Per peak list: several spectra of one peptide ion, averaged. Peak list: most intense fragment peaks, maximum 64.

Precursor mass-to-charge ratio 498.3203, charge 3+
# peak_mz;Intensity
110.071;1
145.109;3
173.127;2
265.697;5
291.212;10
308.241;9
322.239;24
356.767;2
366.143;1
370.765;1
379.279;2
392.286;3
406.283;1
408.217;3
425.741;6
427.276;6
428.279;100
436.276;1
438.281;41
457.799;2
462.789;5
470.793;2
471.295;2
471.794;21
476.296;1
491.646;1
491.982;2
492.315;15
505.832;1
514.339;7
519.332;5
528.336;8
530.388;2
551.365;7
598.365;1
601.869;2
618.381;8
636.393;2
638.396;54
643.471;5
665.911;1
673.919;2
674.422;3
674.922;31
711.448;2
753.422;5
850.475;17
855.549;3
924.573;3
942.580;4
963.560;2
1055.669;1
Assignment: [+144.1021]-LK[+144.1021]LPDSIFK[+144.1021]
Chance of being right: 99%
Mods: an iTRAQ 4-plex tag on the N-terminus, an iTRAQ 4-plex tag on K2 and an iTRAQ 4-plex tag on K9 | Calculated monoisotopic mass: 1491.9390 Da | Explained intensity: 80% | Residues the ladder does not order: none
Labelled peaks: 145.109 [tag ion], 265.697 [b2++], 291.212 [y1], 322.239 [b3++], 370.765 [b4++], 425.741 [y6++], 428.279 [b5++], 438.281 [y2], 462.789 [b6-H2O++], 471.794 [b6++], 492.315 [p-H2O+++], 519.332 [b7-H2O++], 528.336 [b7++], 530.388 [b2], 551.365 [y3], 598.365 [int(K[+144.1021]LPD)], 601.869 [b8++], 618.381 [y8++], 638.396 [y4], 643.471 [b3], 753.422 [y5], 850.475 [y6], 855.549 [b5], 924.573 [b6-H2O], 942.580 [b6], 963.560 [y7], 1055.669 [b7]

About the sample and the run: Species of origin: Plasmodium falciparum. Fragmentation by HCD.